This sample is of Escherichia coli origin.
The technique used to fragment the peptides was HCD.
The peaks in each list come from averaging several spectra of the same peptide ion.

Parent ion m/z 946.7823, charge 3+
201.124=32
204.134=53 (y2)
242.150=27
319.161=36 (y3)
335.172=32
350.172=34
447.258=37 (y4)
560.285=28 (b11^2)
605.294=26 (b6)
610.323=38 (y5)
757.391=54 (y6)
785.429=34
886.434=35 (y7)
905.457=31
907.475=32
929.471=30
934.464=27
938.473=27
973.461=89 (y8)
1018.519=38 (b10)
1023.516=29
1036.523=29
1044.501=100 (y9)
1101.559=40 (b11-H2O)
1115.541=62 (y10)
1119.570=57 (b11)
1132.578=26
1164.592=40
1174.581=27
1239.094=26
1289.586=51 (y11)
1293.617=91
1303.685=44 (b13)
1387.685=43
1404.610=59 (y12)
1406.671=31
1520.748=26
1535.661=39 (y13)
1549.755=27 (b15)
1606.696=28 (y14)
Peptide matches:
1. AAGYELGKDITLAMDC[Propionamide]AASEFYKDGK	secure
Formula: C124H192N30O42S2 | Theoretical neutral mass: 2837.3252 Da | Share of listed intensity explained: 58% | Source protein: Enolase (eno, P0A6P9) | Location: 232-257 | Protein's organism: Escherichia coli | Stretches of unproven order: A1-L6, G7-I10, G25-K26